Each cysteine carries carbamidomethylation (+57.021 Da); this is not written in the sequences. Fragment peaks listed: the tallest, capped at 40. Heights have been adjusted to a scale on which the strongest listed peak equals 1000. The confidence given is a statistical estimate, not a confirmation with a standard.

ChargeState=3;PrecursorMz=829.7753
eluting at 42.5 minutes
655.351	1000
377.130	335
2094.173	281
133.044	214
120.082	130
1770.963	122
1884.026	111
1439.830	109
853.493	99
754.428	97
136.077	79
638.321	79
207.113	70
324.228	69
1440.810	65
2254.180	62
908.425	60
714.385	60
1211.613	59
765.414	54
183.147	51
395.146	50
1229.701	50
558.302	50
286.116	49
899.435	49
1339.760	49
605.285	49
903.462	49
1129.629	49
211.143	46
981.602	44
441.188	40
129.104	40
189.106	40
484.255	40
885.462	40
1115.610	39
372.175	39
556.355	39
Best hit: FSCPLILFQGLDDKVVPPSQAR, 90%
Mods: only the fixed ones; Backbone bonds with an ion: 7 of 21; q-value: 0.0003; Order not fixed by the main ion series: F1-C3, P4-L5, I6-D13, P18-R22
Identified fragments: 558.30 [y5] | 655.35 [y6] | 754.43 [y7] | 853.49 [y8] | 981.60 [y9] | 395.15 [b3] | 605.29 [b5] | 638.32 [y6-NH3] | 377.13 [b3-H2O] | 207.11 [a2] | 120.08 [imm(F)] | 133.04 [imm(C(cam))]

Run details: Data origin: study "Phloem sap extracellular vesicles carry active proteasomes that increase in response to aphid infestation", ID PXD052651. Species of origin: Cucumis melo var. momordica. Sample details: material: phloem sap extracellular vesicles. Digestion: trypsin. Source instrument: TripleTOF 5600.